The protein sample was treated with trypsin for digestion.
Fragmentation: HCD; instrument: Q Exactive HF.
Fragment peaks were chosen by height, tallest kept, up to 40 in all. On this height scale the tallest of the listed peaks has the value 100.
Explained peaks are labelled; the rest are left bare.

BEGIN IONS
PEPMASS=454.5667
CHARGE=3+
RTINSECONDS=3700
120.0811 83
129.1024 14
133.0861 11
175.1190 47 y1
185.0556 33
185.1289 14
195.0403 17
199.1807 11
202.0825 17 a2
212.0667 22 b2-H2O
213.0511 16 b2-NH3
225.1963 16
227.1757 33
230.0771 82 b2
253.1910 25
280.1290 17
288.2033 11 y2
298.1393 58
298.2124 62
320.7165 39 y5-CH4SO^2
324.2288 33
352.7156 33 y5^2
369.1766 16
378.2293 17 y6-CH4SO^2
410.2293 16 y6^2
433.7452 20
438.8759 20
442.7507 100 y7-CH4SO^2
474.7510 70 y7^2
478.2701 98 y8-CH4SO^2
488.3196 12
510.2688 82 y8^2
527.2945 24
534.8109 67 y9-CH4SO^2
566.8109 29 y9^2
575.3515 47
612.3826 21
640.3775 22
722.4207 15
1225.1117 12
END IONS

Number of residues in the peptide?
Its length is 11 residues.

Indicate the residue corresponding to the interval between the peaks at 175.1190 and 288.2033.
That is a gap of 113.0843, so it matches leucine or isoleucine (L/I) (residue mass 113.0841).

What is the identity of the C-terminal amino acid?
The residue is arginine (R).

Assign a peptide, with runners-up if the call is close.
DNLAEDIM(+15.99)RLR, almost certain
Looks chimeric with: IREQLFSSLLR, charge 3, m/z 454.60; its peaks: y4 488.3196, b4 527.2945, y5 575.3515, b5 640.3775, y6 722.4207